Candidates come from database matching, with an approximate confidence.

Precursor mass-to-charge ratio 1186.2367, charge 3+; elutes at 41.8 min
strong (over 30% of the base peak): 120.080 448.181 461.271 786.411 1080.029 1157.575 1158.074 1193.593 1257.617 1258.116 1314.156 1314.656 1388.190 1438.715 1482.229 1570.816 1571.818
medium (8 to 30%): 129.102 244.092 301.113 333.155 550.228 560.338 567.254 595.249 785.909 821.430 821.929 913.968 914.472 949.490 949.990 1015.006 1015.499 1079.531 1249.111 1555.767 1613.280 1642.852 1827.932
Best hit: FGQDFSTFLEAGVEMAGQAPSQEDRAQVVSNLK
Probability: 90%
Mods: none
Formula: C154H238N42O53S
Calculated mass: 3555.6940 Da
Backbone bonds with an ion: 14 of 32
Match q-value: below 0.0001
Protein: Talin-1 (TLN1, Q9Y490)
Protein's organism: Homo sapiens
Residues whose order the peaks leave open: F1-Q3, S6-F8, E10-A11, G12-V13, G17-Q18, P20-V28, S30-K33
Interpreted peaks: 120.080 (immonium F); 129.102 (y1-H2O); 301.113 (internal GQD); 333.155 (b3); 448.181 (b4); 461.271 (y4); 560.338 (y5); 567.254 (a5); 595.249 (b5); 785.909 (y14^2); 786.411 (y14^2 13C); 821.430 (y15^2); 821.929 (y15^2 13C); 913.968 (y17^2); 914.472 (y17^2 13C); 949.490 (y18^2); 949.990 (y18^2 13C); 1015.006 (y19^2); 1079.531 (y20^2); 1080.029 (y20^2 13C); 1157.575 (y22^2); 1158.074 (y22^2 13C); 1249.111 (y24-NH3^2); 1257.617 (y24^2); 1314.156 (y25^2); 1570.816 (y14); 1571.818 (y14 13C)

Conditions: Sample origin: Homo sapiens. TurboID streptavidin pull-down gel bands; reduction, alkylation, in-gel trypsin digestion. Digestion of the proteins employed trypsin. Spectra were acquired by HCD fragmentation.